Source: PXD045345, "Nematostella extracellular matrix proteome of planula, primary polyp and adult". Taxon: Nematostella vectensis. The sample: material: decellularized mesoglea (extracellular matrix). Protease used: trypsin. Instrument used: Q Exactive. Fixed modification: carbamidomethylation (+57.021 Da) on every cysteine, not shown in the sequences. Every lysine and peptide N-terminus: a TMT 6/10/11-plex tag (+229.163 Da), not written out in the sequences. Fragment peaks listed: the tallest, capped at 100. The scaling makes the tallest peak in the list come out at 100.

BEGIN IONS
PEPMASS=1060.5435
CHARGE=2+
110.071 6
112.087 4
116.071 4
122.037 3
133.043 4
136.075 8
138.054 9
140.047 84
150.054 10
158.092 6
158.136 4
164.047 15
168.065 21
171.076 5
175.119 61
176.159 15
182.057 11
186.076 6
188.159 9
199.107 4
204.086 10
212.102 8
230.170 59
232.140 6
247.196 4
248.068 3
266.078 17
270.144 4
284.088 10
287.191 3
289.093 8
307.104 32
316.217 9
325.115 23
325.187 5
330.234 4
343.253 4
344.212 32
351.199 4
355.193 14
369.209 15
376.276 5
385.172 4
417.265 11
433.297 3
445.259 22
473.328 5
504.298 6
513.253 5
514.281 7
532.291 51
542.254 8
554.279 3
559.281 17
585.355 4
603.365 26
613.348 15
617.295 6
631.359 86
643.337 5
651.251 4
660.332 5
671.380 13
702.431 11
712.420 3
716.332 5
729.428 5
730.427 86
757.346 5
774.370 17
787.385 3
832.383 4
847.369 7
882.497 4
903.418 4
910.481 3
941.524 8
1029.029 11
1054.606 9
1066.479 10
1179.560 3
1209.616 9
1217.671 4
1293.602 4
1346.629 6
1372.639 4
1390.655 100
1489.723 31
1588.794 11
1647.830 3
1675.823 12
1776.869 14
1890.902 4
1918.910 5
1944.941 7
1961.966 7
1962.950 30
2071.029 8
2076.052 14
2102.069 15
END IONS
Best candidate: NTSVVPNLYENTPTADR
Reliability: 99%
Molecular formula: C88[13C]4H147N24[15N]O32
Theoretical neutral mass: 2119.0749 Da
Precursor mass error: -1.1 ppm
Explained intensity: 59%
Cleavages seen: 13 of 16
From protein: O-methyltransferase domain-containing protein (NEMVEDRAFT_v1g164601, A7RZQ4)
Location: 80-96
Residues the ladder does not order: P13-D16
Peaks accounted for:
y1 175.119
y5 559.281
y6 660.332
y7 774.370
y8 903.418
y9 1066.479
y10 1179.560
y11 1293.602
y12 1390.655
y13 1489.723
y14 1588.794
y15 1675.823
y16 1776.869
b1 344.212
b2 445.259
b3 532.291
b4 631.359
b5 730.427
b7 941.524
b8 1054.606
b9 1217.671
y1-NH3 158.092
y5-NH3 542.254
y7-NH3 757.346
y12-H2O 1372.639
b3-H2O 514.281
b4-H2O 613.348
b5-H2O 712.420
a1 316.217
a2 417.265
a3 504.298
a4 603.365
a5 702.431
int(TP) 199.107
int(PN) 212.102
int(PTA) 270.144
int(PNL) 325.187
int(PTAD) 385.172
int(PNLYE) 617.295
immonium R-NH3 112.087
immonium Y 136.075
tag ion 230.170